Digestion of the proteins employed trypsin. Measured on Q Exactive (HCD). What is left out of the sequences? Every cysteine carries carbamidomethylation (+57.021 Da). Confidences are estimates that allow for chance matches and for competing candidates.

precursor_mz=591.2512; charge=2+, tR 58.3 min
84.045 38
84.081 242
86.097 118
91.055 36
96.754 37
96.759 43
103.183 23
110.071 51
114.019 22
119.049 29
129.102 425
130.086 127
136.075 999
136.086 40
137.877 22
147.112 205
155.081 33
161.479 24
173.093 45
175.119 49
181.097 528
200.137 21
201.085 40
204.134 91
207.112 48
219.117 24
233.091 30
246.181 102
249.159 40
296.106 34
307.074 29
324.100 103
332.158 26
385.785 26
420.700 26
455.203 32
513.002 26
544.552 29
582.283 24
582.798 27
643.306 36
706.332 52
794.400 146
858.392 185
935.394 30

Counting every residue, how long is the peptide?
The peptide has 9 residues.

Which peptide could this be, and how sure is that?
YCTNSYM[+15.9949]VK 0.99

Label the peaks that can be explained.
147.112 y1 +K
246.181 y2 +V
643.306 y5 +SYM[+15.9949]
858.392 y7 +TN
324.100 b2 +YC
129.102 y1-H2O
130.086 y1-NH3
794.400 y7-CH4SO
420.700 y7-H2O++
296.106 a2
84.081 immonium K-NH3
136.075 immonium Y

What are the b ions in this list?
b2.

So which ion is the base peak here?
The ion immonium Y accounts for m/z 136.075: the immonium ion of tyrosine.

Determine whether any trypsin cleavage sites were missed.
No missed cleavages.